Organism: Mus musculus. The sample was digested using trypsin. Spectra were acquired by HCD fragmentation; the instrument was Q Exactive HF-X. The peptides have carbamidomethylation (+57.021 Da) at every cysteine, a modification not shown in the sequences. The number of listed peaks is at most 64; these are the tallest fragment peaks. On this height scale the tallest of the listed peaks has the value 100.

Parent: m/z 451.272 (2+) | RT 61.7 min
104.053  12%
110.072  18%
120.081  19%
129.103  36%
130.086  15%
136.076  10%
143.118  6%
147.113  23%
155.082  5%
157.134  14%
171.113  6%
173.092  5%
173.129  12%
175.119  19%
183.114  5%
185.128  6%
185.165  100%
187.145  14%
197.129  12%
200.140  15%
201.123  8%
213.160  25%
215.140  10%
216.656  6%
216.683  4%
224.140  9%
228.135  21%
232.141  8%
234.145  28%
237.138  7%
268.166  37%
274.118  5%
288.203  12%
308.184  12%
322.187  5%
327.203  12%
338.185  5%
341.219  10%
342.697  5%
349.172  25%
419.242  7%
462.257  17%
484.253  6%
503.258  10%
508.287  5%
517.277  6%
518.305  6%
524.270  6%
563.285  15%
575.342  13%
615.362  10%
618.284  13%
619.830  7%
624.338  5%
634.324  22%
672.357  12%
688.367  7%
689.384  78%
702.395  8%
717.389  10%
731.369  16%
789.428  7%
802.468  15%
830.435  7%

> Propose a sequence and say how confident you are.
VINLIDSK
Confidence in the match: very strong

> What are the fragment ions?
y1 (147.113), y2 (234.145), y3 (349.172), y4 (462.257), y5 (575.342), y6 (689.384), y7 (802.468), b2 (213.160), b3 (327.203), y1-H2O (129.103), y1-NH3 (130.086), y6-NH3 (672.357), a2 (185.165), internal INL (341.219)

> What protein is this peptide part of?
Aldehyde dehydrogenase, dimeric NADP-preferring (Aldh3a1, P47739), residues 294 to 301.

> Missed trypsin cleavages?
No missed sites.

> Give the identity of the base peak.
m/z: 185.165 | Ion: a2 | Description: the first 2 residues (VI), charge 1+, minus CO